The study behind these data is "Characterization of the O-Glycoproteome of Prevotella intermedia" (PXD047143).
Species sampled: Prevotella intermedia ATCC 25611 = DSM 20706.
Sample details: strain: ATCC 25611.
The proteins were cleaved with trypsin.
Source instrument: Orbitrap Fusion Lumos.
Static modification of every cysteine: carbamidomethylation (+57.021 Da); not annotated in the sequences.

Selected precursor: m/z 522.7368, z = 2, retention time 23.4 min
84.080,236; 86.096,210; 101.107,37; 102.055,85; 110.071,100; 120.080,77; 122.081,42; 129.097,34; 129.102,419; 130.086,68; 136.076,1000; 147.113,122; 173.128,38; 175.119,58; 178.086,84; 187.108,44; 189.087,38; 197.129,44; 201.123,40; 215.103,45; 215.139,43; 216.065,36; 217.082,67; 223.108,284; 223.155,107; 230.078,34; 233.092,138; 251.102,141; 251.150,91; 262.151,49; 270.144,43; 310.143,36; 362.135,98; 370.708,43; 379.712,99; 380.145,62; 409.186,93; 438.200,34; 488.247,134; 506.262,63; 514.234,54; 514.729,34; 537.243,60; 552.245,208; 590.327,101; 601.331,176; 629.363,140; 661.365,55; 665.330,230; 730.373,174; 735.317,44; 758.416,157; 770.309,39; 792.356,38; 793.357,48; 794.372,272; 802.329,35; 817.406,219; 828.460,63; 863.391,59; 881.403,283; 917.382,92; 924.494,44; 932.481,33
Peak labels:
immonium L/I	86.096
immonium E	102.055
immonium Y	136.076
y1	175.119
int. SE-CO	189.087
int. SE	217.082
a2	223.108
b2-H2O	233.092
b2	251.102
y2	262.151
b3-H2O	362.135
b3	380.145
y3	409.186
y4-CH4SO	488.247
y4	552.245
y5-CH4SO	601.331
y5	665.330
y6-CH4SO	730.373
y6	794.372
y7-CH4SO	817.406
y7-H2O	863.391
y7	881.403
Best match: YSELE(me)M(ox)SR (fairly confident)
Chemical formula: C43H69N11O17S
Precursor mass error: -0.3 ppm
Matched intensity: 57%
Bonds covered: 7 of 7
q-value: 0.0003